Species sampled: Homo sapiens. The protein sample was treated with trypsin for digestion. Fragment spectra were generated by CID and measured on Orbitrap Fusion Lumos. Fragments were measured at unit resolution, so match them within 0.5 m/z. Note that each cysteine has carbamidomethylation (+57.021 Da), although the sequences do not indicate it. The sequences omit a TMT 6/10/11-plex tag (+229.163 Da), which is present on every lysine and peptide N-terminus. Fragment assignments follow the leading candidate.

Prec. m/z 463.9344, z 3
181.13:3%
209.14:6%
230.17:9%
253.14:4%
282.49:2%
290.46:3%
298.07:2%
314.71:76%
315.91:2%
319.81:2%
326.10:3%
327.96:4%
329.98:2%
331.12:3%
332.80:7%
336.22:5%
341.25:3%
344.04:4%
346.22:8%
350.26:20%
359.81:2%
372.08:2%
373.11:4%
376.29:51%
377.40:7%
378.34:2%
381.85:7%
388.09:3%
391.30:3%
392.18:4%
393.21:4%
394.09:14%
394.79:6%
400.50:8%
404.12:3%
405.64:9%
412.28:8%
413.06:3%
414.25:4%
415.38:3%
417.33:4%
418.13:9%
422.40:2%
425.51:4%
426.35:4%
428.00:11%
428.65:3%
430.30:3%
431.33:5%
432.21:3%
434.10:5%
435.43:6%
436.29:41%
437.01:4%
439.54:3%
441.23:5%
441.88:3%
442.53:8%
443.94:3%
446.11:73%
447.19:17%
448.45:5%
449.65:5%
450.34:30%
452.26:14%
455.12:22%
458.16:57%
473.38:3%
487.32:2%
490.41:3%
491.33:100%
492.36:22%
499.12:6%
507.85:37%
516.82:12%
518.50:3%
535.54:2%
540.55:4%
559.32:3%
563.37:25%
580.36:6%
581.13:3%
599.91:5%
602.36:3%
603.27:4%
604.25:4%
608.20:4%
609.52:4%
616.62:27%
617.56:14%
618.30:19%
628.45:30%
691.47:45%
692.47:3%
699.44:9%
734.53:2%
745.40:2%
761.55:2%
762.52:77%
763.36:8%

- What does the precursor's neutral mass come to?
  The value is 1388.781 Da, the product of (m/z − 1.00728) and 3.

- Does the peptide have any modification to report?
  The answer is no.

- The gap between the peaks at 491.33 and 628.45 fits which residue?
  The difference is 137.12, which corresponds to histidine (H), residue mass 137.06.

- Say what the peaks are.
  y(1) +K 376.29 | y(2) +D 491.33 | y(3) +H 628.45 | y(3)^2 314.71 | y(4) +A 699.44 | y(4)^2 350.26 | b(3) +YVA 563.37 | b(4) +Q 691.47 | b(5) +A 762.52 | b(7)^2 +HD 507.85 | precursor-H2O^3 458.16 | y(1) M+1 377.40 | b(4) M+1 692.47 | b(5) M+1 763.36

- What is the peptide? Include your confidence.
  1) YVAQAHDK (very high, 99%)